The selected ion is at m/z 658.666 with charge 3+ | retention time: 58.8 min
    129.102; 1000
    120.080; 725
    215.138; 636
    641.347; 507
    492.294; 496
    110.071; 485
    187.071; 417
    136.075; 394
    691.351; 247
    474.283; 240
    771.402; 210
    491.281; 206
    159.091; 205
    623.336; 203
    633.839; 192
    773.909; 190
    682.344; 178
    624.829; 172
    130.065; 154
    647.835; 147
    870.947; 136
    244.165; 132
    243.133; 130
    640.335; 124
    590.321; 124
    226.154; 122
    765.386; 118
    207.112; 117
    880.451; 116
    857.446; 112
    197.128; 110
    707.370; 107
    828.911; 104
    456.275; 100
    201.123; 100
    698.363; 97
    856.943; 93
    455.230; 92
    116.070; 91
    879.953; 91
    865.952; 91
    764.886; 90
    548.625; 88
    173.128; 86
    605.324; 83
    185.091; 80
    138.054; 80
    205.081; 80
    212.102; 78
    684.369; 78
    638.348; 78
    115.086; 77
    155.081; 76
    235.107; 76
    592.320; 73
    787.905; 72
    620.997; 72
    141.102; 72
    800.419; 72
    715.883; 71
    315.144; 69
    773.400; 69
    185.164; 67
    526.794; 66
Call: DPKGNRIAQWQSFQLEG
Confidence in the match: 90%
Other candidates: none in contention
PTMs: none
Formula: C87H132N26O27
Matched intensity: 22%
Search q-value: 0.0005
Residues whose order the peaks leave open: D1-Q11, E16-G17
Annotation: {"120.080": "imm. F", "159.091": "imm. W", "185.091": "a2", "187.071": "y2-H2O", "205.081": "y2", "647.835": "b11++", "682.344": "b12-H2O++", "691.351": "b12++", "764.886": "b13++", "765.386": "b13++ isotope", "828.911": "b14++"}

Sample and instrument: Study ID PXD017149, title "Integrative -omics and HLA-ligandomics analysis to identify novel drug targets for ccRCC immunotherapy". The sample material stems from Homo sapiens. These are peptides measured without any protease digest. Precursors were fragmented using HCD; instrument: LTQ Orbitrap.